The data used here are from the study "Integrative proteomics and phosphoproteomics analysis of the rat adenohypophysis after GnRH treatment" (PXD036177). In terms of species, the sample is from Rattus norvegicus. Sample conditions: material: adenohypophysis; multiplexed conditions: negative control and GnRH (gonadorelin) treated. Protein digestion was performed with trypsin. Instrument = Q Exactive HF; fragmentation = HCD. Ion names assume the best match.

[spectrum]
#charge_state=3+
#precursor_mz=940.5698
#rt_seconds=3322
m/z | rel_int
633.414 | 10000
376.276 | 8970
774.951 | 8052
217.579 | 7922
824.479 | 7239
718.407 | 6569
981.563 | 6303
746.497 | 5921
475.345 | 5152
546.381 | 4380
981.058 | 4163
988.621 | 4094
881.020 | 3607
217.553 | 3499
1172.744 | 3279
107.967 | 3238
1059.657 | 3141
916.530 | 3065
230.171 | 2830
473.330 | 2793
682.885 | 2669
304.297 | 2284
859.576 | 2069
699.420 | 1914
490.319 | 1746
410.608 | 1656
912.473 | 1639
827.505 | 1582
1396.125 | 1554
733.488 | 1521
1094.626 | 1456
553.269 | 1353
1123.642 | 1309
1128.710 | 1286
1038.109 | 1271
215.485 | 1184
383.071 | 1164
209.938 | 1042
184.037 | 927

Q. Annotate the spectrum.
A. 376.276 -> y1; 475.345 -> y2; 546.381 -> y3; 633.414 -> y4; 746.497 -> y5; 859.576 -> y6; 988.621 -> y7; 1059.657 -> y8; 1172.744 -> y9; 682.885 -> b8++; 718.407 -> b9++; 774.951 -> b10++; 824.479 -> b11++; 881.020 -> b12++; 916.530 -> b13++; 981.058 -> b14++; 230.171 -> whole tag; 981.563 -> b14++ iso1

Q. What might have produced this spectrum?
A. (tmt)-YK(tmt)GESVQNALVLAELLSAVK(tmt) (very high)

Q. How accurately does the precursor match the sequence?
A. m/z (calc) = 940.5665; error = +3.5 ppm.

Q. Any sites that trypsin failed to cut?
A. Missed cleavages: 1; C-terminal to K2.